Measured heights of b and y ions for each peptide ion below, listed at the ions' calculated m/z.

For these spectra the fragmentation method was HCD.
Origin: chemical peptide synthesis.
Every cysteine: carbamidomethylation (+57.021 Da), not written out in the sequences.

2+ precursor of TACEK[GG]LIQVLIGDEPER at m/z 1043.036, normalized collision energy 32
173.092 5 <b_2>
175.119 15 <y_1>
333.123 6 <b_3>
401.214 36 <y_3>
462.165 9 <b_4>
530.257 64 <y_4>
702.305 74 <y_6>
704.303 33 <b_5>
815.389 36 <y_7>
817.387 28 <b_6>
928.473 62 <y_8>
930.471 24 <b_7>
956.993 7 <y_15++>
1027.542 52 <y_9>
1058.530 10 <b_8>
1155.600 100 <y_10>
1157.598 19 <b_9>
1268.684 82 <y_11>
1270.682 13 <b_10>
1381.769 54 <y_12>
1383.766 13 <b_11>
1623.906 11 <y_13>

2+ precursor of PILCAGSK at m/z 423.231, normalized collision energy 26
147.113 3 <y_1>
211.144 24 <b_2>
234.145 2 <y_2>
291.166 4 <y_3>
324.228 3 <b_3>
362.203 7 <y_4>
484.259 1 <b_4>
522.234 18 <y_5>
635.318 100 <y_6>
748.402 34 <y_7>

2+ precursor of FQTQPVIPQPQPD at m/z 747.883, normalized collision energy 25
231.098 100 <y_2>
276.134 20 <b_2>
377.182 5 <b_3>
456.209 49 <y_4>
505.241 15 <b_4>
584.267 5 <y_5>
681.320 81 <y_6>
701.362 16 <b_6>
794.404 24 <y_7>
814.446 47 <b_7>
990.525 25 <y_9>
1039.557 24 <b_9>
1264.668 20 <b_11>

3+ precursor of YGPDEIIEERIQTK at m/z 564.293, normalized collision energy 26
221.092 18 <b_2>
248.160 1 <y_2>
387.727 7 <y_6++>
433.172 1 <b_4>
452.248 3 <y_7++>
508.790 10 <y_8++>
565.332 18 <y_9++>
629.854 18 <y_10++>
687.367 21 <y_11++>
735.894 72 <y_12++>
764.404 100 <y_13++>
774.447 1 <y_6>
903.489 3 <y_7>
1016.573 3 <y_8>

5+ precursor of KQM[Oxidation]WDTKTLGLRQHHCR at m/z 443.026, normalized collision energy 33
175.119 67 <y_1>
236.608 67 <y_3++>
257.161 5 <b_2>
305.137 2 <y_4++>
335.150 33 <y_2>
392.877 12 <y_9+++>
404.196 2 <b_3>
426.560 45 <y_10+++>
440.232 2 <b_11+++>
447.217 10 <y_6++>
469.258 19 <y_11+++>
472.209 24 <y_3>
492.266 2 <b_12+++>
502.941 12 <y_12+++>
503.759 7 <y_7++>
532.270 100 <y_8++>
541.283 12 <y_13+++>
588.812 48 <y_9++>
603.303 7 <b_10++>
639.336 83 <y_10++>
703.383 7 <y_11++>
705.302 10 <b_5>
753.907 5 <y_12++>

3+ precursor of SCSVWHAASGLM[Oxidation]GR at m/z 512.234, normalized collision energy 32
175.119 9 <y_1>
190.092 1 <y_3++>
232.140 9 <y_2>
246.634 3 <y_4++>
248.070 65 <b_2>
275.144 1 <y_5++>
318.660 4 <y_6++>
335.102 8 <b_3>
354.179 2 <y_7++>
379.176 21 <y_3>
414.677 3 <b_7++>
434.170 1 <b_4>
450.195 1 <b_8++>
458.227 98 <y_9++>
492.260 6 <y_4>
549.281 26 <y_5>
551.267 63 <y_10++>
600.801 15 <y_11++>
636.313 53 <y_6>
644.317 95 <y_12++>
707.350 73 <y_7>
724.332 15 <y_13++>
757.309 2 <b_6>
778.388 100 <y_8>
828.346 3 <b_7>
899.383 2 <b_8>
915.447 31 <y_9>
1101.526 6 <y_10>

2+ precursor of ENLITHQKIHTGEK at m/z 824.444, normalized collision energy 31
147.113 14 <y_1>
244.093 83 <b_2>
333.177 36 <y_3>
357.177 100 <b_3>
434.225 62 <y_4>
470.261 12 <b_4>
539.294 17 <y_9++>
571.283 64 <y_5>
589.817 29 <y_10++>
646.359 29 <y_11++>
684.367 24 <y_6>
702.902 29 <y_12++>
708.367 12 <b_6>
751.392 31 <b_13++>
759.923 10 <y_13++>
812.462 26 <y_7>
836.426 17 <b_7>
940.521 40 <y_8>
964.521 17 <b_8>
1077.605 52 <b_9>
1178.628 74 <y_10>
1214.664 14 <b_10>
1291.712 17 <y_11>

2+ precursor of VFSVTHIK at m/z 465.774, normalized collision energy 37
147.113 15 <y_1>
247.144 28 <b_2>
260.197 22 <y_2>
334.176 7 <b_3>
342.706 2 <y_6++>
397.256 39 <y_3>
416.240 2 <y_7++>
498.303 52 <y_4>
597.372 19 <y_5>
684.404 100 <y_6>
831.472 28 <y_7>